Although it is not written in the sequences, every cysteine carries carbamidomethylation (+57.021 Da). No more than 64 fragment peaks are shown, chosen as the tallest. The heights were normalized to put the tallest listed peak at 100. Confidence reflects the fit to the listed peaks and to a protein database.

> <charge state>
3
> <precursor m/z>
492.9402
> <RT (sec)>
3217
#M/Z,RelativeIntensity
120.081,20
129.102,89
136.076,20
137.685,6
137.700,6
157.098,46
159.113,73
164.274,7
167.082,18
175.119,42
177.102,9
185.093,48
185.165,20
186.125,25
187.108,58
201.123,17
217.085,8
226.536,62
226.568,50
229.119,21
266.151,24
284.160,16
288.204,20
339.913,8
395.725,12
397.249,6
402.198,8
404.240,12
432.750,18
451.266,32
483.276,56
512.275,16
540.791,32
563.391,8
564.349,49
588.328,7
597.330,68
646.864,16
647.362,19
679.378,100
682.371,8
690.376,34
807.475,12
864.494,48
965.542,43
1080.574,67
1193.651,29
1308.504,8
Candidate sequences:
#1 PSVLDTGKDLYIR [very strong, 99%]
Precursor mass error: +0.3 ppm; Intensity explained: 78%; Cleavages seen: 12 of 12; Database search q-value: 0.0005; Source protein: Histidine kinase/HSP90-like ATPase domain-containing protein (FOMPIDRAFT_1109676, S8EQ62); Termini: one end was not made by the enzyme; Residues whose order the peaks leave open: none
Labelled peaks:
mz,ion
136.08,Y immonium
157.10,a2
159.11,int. SV-CO
167.08,b2-H2O
175.12,y1
185.09,b2
186.13,int. GK
187.11,int. SV
201.12,int. LD-CO
229.12,int. LD
266.15,b3-H2O
284.16,b3
288.20,y2
395.73,y6-NH3++
397.25,b4
402.20,int. DTGK
404.24,y6++
432.75,y7++
451.27,y3
483.28,y8++
512.28,b5
540.79,y9++
564.35,y4
588.33,y10-H2O++
597.33,y10++
646.86,y11++
647.36,y11++ isotope
679.38,y5
690.38,y12++
807.48,y6
864.49,y7
965.54,y8
1080.57,y9
1193.65,y10

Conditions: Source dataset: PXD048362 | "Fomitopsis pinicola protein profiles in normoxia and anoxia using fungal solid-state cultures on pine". The analysed material came from Fomitopsis pinicola. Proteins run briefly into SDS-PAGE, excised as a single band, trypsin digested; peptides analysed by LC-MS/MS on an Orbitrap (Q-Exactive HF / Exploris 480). The peptides result from digestion with trypsin. MS used: Orbitrap Exploris 480.